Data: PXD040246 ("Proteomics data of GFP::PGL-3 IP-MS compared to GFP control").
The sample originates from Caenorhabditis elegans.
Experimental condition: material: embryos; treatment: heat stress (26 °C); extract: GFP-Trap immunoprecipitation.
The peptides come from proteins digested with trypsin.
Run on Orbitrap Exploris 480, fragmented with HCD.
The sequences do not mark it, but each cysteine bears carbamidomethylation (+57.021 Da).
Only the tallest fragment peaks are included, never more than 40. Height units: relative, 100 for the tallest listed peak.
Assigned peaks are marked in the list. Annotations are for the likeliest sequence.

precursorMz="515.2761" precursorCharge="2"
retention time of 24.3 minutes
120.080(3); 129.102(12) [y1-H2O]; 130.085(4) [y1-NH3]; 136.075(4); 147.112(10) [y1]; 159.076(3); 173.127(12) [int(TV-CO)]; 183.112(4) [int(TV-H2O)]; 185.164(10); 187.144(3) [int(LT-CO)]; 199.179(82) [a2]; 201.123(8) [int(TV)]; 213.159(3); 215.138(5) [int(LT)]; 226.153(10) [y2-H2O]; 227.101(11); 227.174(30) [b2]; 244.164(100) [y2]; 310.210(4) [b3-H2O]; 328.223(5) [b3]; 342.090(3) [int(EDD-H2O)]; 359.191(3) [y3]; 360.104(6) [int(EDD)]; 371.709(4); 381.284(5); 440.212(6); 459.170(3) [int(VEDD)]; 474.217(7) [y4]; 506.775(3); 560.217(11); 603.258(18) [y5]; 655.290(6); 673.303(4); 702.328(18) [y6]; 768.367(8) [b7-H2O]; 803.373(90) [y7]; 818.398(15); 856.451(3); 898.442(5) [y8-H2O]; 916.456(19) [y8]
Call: ILTVEDDPK, 99%
PTMs: none
Elemental formula: C45H76N10O17
Calculated monoisotopic mass: 1028.5390 Da
Intensity explained: 84%
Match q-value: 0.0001
Taxon: Caenorhabditis elegans
Neutral mass: 1028.538 Da
Residues the ladder does not order: none